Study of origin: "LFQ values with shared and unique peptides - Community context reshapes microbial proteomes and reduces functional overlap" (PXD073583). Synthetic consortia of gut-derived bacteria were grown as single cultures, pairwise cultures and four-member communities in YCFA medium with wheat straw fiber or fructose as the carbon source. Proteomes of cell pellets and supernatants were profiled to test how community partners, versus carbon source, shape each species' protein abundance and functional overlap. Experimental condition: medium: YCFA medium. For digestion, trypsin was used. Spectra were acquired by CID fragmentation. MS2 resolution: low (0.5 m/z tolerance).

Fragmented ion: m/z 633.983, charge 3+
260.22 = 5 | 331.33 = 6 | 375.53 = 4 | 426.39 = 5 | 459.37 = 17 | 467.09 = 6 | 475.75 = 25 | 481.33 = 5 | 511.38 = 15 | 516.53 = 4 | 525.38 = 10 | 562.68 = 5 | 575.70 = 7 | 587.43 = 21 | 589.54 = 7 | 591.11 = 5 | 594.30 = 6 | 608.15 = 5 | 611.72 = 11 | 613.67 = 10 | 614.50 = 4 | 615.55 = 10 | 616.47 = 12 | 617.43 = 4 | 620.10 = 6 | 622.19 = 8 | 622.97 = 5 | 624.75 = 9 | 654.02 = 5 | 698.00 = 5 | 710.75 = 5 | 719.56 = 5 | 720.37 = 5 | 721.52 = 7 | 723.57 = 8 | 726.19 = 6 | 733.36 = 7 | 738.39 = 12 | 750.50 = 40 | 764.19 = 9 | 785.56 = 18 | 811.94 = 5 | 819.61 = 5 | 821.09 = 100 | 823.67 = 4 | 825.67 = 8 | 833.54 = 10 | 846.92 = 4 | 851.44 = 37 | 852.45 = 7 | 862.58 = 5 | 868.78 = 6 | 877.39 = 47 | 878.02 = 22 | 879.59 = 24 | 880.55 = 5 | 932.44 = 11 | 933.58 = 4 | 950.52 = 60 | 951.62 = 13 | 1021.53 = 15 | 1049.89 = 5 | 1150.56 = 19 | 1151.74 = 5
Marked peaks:
260.22  y2
331.33  y3
426.39  b8^2
459.37  y4
475.75  b9^2 or y8^2
511.38  b10^2
525.38  y9^2
587.43  y5
721.52  b13^2
738.39  b7
750.50  y6
785.56  b14^2
811.94  b15-H2O^2
821.09  b15^2
825.67  y15^2
851.44  b8
852.45  b8 13C
862.58  y7-NH3
877.39  b16^2
879.59  y7
880.55  y7 13C
950.52  y8 or b9
1021.53  b10
1150.56  b11
1151.74  b11 13C
Likeliest peptide: YSGTAEEIVAEYQQALK (very high)
Calculated mass: 1898.9262 Da; Matched intensity: 66%; Bonds covered: 10 of 16; Organism: Butyrivibrio fibrisolvens